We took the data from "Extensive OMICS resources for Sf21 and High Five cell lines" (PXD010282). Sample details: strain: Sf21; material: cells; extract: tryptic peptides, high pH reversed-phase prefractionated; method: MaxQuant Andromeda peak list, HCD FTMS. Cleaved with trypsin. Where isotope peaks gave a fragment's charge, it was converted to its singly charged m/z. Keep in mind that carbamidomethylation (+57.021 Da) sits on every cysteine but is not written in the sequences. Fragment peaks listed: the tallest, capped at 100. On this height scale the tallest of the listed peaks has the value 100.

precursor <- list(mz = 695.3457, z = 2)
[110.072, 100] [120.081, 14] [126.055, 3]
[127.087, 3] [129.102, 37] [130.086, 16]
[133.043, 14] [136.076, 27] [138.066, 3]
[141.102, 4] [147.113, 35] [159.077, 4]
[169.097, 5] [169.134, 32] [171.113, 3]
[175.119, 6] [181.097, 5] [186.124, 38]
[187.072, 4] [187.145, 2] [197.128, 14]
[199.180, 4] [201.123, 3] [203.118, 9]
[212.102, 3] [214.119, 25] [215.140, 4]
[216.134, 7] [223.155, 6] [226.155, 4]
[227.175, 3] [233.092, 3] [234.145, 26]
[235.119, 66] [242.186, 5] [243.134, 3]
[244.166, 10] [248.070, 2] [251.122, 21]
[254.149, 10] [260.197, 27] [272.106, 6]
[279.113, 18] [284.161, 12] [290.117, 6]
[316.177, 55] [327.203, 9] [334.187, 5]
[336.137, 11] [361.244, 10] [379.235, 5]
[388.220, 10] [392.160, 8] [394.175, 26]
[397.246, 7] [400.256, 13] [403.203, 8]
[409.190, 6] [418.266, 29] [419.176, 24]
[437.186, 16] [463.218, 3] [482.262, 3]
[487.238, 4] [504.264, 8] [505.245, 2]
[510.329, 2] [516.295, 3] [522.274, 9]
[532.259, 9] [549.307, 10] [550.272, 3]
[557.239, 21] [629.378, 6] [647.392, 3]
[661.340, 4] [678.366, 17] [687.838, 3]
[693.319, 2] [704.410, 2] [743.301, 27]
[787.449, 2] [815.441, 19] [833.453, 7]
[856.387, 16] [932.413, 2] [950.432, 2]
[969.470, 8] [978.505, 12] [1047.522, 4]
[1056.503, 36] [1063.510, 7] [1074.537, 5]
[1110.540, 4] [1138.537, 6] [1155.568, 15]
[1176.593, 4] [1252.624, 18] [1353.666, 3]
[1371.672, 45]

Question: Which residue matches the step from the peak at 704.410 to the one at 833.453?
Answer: The match is glutamate (E): gap 129.043, residue mass 129.043.

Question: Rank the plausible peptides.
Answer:
1) HPVSLLGEYCSK	99%

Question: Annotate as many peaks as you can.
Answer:
imm H: 110.072
y1-H2O: 129.102
y1-NH3: 130.086
imm C(cam): 133.043
imm Y: 136.076
y1: 147.113
GE-CO internal: 159.077
PV-CO internal: 169.134
LG internal: 171.113
GE internal: 187.072
PV internal: 197.128
LL-CO internal: 199.180
SL internal: 201.123
y2-H2O: 216.134
LL internal: 227.175
y2: 234.145
b2: 235.119
CS internal: 248.070
PVS internal: 284.161
b3-H2O: 316.177
b3: 334.187
y3: 394.175
PVSL internal: 397.246
LGEY internal: 463.218
PVSLL internal: 510.329
b5-H2O: 516.295
y4: 557.239
b6-H2O: 629.378
b6: 647.392
b7: 704.410
y6: 743.301
b8-H2O: 815.441
b8: 833.453
y7: 856.387
y8: 969.470
b9-H2O: 978.505
y9: 1056.503
b10-H2O: 1138.537
y10: 1155.568
y11: 1252.624

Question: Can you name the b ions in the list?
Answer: b2, b3, b6, b7 and b8.

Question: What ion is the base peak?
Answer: At m/z 110.072: imm H, corresponding to the immonium ion of histidine.